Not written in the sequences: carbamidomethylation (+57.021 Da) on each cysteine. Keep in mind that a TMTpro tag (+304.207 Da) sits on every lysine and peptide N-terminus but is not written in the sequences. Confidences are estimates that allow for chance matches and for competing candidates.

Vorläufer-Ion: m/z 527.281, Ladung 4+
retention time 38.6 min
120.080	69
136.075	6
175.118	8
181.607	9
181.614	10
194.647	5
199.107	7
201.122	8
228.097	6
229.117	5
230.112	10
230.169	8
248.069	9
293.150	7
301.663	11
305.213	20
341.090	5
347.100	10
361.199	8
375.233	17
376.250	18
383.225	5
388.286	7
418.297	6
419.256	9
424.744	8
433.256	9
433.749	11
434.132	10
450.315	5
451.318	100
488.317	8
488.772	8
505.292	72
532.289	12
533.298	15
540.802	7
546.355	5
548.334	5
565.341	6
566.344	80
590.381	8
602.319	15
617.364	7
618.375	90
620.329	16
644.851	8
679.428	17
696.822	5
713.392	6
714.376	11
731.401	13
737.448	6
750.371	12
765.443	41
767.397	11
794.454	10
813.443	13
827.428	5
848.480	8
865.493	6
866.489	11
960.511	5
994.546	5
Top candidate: AELFTQSCADLDK
Estimated probability: 0.99
PTMs: only the fixed ones; Elemental formula: C79[13C]14H150N18[15N]4O30S; Calculated monoisotopic mass: 2105.0960 Da; Bond coverage: 11 of 12; Taxon: Homo sapiens; Residues whose order the peaks leave open: S7-C8
What each peak is:
451.32	y(1)
566.34	y(2)
679.43	y(3)
794.45	y(4)
865.49	y(5)
376.25	b(1)
505.29	b(2)
618.38	b(3)
765.44	b(4)
866.49	b(5)
994.55	b(6)
548.33	y(2)-H2O
848.48	b(5)-H2O
590.38	a(3)
737.45	a(4)
201.12	int. DL-CO
229.12	int. DL
230.11	int. TQ
248.07	int. SC
347.10	int. CAD
434.13	int. SCAD
120.08	Imm-F
305.21	whole tag

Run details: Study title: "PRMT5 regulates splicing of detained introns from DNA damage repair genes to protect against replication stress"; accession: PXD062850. In terms of species, the sample is from Homo sapiens. The sample: material: Merkel cell carcinoma cells. Protein digestion was performed with trypsin. Fragmentation by HCD; spectra measured on Orbitrap Eclipse.